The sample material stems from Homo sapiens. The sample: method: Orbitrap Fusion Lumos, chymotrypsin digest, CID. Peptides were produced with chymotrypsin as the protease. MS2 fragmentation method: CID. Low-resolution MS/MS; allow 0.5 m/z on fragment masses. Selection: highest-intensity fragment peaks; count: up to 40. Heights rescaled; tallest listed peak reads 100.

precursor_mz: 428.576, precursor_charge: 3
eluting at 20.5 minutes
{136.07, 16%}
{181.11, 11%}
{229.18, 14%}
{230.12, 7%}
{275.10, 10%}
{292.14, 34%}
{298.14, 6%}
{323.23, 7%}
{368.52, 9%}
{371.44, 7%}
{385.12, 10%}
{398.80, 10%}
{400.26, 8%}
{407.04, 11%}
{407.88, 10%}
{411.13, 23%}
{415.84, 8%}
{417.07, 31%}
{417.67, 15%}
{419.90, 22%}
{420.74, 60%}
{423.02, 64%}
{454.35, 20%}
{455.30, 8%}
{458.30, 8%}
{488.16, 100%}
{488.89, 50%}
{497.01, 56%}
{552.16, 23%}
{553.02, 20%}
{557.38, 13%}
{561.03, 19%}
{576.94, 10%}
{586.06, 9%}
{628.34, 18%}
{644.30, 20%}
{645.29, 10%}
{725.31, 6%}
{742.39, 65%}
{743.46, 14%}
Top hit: YQQKPGQPPKL
ID confidence: 0.99
Modified residues: none
Chemical formula: C59H94N16O16
Backbone bonds with an ion: 5 of 10
From protein: Immunoglobulin kappa variable 4-1 (IGKV4-1, P06312)
Measured neutral mass: 1282.706 Da
Order not shown by the fragments: Q3-P5, G6-Q7, P8-K10
Ions assigned: [(136.07, "immonium Y"), (275.10, "b2-NH3 or b4^2"), (292.14, "b2"), (323.23, "b5^2"), (385.12, "b10^3"), (415.84, "b7^2"), (423.02, "precursor-H2O^3"), (454.35, "y4"), (455.30, "y4+i"), (497.01, "y9^2"), (561.03, "y10^2"), (576.94, "b10^2")]